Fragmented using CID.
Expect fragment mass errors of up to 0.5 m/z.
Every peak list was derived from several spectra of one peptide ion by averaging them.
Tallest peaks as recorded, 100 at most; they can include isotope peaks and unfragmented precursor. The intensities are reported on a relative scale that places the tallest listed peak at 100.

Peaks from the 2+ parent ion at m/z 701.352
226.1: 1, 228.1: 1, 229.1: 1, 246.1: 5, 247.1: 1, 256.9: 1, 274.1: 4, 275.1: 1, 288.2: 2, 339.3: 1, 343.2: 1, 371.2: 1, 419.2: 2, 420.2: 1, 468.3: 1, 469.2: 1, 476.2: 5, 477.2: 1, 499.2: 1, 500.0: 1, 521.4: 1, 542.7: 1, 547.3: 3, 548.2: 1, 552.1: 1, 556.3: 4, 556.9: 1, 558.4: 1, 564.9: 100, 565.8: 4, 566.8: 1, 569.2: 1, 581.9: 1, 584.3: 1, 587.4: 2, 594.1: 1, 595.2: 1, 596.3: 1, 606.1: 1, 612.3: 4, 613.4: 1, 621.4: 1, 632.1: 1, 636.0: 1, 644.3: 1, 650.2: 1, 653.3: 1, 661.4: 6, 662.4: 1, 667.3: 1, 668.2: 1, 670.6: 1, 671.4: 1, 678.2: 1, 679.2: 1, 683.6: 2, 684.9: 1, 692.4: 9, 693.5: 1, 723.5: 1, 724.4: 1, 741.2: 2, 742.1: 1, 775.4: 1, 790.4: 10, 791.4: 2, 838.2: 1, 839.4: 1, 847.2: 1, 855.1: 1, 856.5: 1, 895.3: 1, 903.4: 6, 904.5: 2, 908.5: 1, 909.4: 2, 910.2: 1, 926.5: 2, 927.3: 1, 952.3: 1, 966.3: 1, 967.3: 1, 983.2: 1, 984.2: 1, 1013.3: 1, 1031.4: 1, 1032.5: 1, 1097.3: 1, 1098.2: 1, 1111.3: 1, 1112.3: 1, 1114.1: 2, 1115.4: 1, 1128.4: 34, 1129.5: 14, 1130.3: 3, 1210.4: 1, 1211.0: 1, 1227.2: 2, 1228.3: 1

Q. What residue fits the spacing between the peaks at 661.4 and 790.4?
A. A residue mass of 129.0, that of glutamate (E), matches the observed gap of 129.0.

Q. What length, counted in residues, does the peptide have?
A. Residues: 12.

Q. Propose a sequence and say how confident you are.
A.
* C(cam)LPQLENAGMLR: 99%

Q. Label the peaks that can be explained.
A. y3 419.2; y4 476.2; y5 547.3; y6 661.4; y7 790.4; y8 903.4; y10 1128.4; y10²⁺ 564.9; b2 274.1; b5 612.3; a2 246.1; parent-H2O²⁺ 692.4; y3 13C 420.2; y4 13C 477.2; y5 13C 548.2; b5 13C 613.4; y6 13C 662.4; y7 13C 791.4; y8 13C 904.5; y10 13C 1129.5

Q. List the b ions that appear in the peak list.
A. b2 and b5.